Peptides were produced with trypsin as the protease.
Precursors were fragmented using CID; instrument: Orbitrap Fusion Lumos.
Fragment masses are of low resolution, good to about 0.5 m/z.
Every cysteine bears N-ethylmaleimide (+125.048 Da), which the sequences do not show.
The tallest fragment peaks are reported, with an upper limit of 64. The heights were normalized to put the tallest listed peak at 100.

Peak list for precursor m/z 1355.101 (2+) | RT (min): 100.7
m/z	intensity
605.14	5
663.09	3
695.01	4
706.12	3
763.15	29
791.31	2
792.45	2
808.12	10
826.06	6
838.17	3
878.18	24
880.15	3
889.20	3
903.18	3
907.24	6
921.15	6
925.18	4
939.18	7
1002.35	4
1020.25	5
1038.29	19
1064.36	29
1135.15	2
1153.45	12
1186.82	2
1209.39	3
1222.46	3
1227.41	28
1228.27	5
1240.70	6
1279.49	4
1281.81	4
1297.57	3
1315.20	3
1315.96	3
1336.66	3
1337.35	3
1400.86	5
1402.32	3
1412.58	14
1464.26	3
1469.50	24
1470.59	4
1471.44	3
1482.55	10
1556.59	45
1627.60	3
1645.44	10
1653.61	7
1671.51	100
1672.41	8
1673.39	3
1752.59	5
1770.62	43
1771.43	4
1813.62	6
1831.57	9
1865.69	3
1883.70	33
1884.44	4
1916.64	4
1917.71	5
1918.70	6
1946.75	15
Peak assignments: 605.14: y5 | 706.12: y6 +T | 763.15: y7 +G | 878.18: y8 +D | 1064.36: y9 +W | 1227.41: y10 +Y | 1412.58: y12 +GQ | 1469.50: y13 +G | 1556.59: y14 +S | 1671.51: y15 +D | 1770.62: y16 +V | 1883.70: y17 +L | 663.09: b6 | 826.06: b7 +Y | 939.18: b8 +L | 1038.29: b9 +V | 1153.45: b10 +D | 1297.57: b12 +SG | 1482.55: b14 +GQ | 1645.44: b15 +Y | 1831.57: b16 +W | 1946.75: b17 +D | 1209.39: y10-H2O | 1653.61: y15-H2O | 1752.59: y16-H2O | 1865.69: y17-H2O | 808.12: b7-H2O | 921.15: b8-H2O | 1020.25: b9-H2O | 1222.46: b11-H2O | 1279.49: b12-H2O | 1627.60: b15-H2O | 1813.62: b16-H2O | 1228.27: y10 isotope | 1470.59: y13 isotope | 1672.41: y15 isotope | 1771.43: y16 isotope
Call: LSSDEMYLVDSGGQYWDGTTDITR
Confidence in the match: 0.99
Mods: none
Molecular formula: C116H173N29O44S
Calculated monoisotopic mass: 2708.1912 Da
Backbone bonds with an ion: 13 of 23
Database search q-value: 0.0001
Precursor neutral mass: 2708.187 Da
Residues whose order the peaks leave open: L1-M6, G13-Q14, T20-R24